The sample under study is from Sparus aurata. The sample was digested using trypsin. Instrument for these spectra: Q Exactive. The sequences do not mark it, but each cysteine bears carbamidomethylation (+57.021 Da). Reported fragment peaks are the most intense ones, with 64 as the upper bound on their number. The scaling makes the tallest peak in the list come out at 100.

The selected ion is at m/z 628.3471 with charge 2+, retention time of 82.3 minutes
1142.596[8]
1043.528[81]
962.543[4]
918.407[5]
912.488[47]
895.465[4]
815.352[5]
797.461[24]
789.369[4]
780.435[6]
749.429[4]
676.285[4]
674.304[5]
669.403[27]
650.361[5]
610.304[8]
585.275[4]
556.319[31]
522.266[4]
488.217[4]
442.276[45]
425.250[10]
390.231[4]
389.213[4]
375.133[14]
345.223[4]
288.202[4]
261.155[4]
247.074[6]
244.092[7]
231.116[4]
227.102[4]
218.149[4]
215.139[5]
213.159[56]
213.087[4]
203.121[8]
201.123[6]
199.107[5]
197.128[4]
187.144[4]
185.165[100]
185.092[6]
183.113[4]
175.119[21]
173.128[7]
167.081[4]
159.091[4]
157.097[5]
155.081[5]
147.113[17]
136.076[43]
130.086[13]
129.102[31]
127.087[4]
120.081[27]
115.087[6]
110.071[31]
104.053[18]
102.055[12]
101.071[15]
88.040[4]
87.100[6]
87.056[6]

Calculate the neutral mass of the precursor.
Result 1254.680 Da; calc: (m/z − 1.00728) × 2.

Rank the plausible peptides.
IVMDQLNPGLR
Estimated confidence: high, 99%

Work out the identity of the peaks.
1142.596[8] y10
1043.528[81] y9
962.543[4] unassigned
918.407[5] unassigned
912.488[47] y8
895.465[4] y8-NH3
815.352[5] unassigned
797.461[24] y7
789.369[4] unassigned
780.435[6] y7-NH3
749.429[4] unassigned
676.285[4] unassigned
674.304[5] unassigned
669.403[27] y6
650.361[5] unassigned
610.304[8] unassigned
585.275[4] unassigned
556.319[31] y5
522.266[4] y9^2
488.217[4] int(MDQL)
442.276[45] y4
425.250[10] y4-NH3
390.231[4] unassigned
389.213[4] unassigned
375.133[14] int(MDQ)
345.223[4] y3
288.202[4] y2
261.155[4] unassigned
247.074[6] int(MD)
244.092[7] int(DQ)
231.116[4] int(VM)
227.102[4] unassigned
218.149[4] unassigned
215.139[5] unassigned
213.159[56] b2
213.087[4] unassigned
203.121[8] int(VM-CO)
201.123[6] unassigned
199.107[5] unassigned
197.128[4] unassigned
187.144[4] unassigned
185.165[100] a2
185.092[6] unassigned
183.113[4] unassigned
175.119[21] y1
173.128[7] unassigned
167.081[4] unassigned
159.091[4] unassigned
157.097[5] unassigned
155.081[5] int(PG)
147.113[17] unassigned
136.076[43] unassigned
130.086[13] unassigned
129.102[31] unassigned
127.087[4] int(PG-CO)
120.081[27] unassigned
115.087[6] unassigned
110.071[31] unassigned
104.053[18] imm M
102.055[12] unassigned
101.071[15] imm Q
88.040[4] imm D
87.100[6] unassigned
87.056[6] imm N

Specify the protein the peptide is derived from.
BAR/IMD domain-containing adapter protein 2-like 1 (BAIAP2L1, A0A671W163), residues 18 to 28.